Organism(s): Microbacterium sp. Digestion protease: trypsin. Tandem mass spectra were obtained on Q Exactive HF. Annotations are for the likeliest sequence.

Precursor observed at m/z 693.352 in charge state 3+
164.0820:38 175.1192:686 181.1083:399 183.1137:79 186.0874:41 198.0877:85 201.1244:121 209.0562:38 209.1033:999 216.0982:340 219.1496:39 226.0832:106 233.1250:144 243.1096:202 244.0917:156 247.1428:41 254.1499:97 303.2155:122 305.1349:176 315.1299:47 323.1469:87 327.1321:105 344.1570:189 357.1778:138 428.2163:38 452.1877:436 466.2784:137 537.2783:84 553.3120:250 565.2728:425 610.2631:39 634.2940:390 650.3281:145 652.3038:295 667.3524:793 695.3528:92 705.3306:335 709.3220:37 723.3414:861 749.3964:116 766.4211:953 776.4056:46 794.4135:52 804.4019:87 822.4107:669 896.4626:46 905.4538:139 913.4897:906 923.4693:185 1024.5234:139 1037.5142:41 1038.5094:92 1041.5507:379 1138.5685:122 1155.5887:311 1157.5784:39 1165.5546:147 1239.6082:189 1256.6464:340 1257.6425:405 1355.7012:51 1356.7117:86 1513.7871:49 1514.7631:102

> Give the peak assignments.
175.12,y1
181.11,a2
183.11,internal IS-H2O
186.09,internal AN
198.09,internal TN-H2O
201.12,internal IS
209.10,b2
216.10,internal TN
219.15,internal FV-CO
226.08,internal NE-H2O
243.11,internal NQ
244.09,internal NE
247.14,internal FV
303.22,y2
305.13,b3-H2O
315.13,internal ANE
323.15,b3
344.16,internal TNQ
357.18,internal NEI
428.22,internal ANEI
452.19,b4
466.28,y3
537.28,a5
553.31,y4
565.27,b5
634.29,b6-H2O
650.33,y5-NH3
652.30,b6
667.35,y5
695.35,a7
705.33,b7-H2O
723.34,b7
749.40,y6-NH3
766.42,y6
794.41,a8
804.40,b8-H2O
822.41,b8
896.46,y7-NH3
905.45,b9-H2O
913.49,y7
923.47,b9
1024.52,y8-NH3
1037.51,b10
1041.55,y8
1138.57,y9-NH3
1155.59,y9
1165.55,b11
1239.61,y10-NH3
1256.65,y10
1257.64,y10 iso1
1355.70,y11
1513.79,y13

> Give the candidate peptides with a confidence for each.
HANEISAVTNQFVNSYKR
Probability: 0.99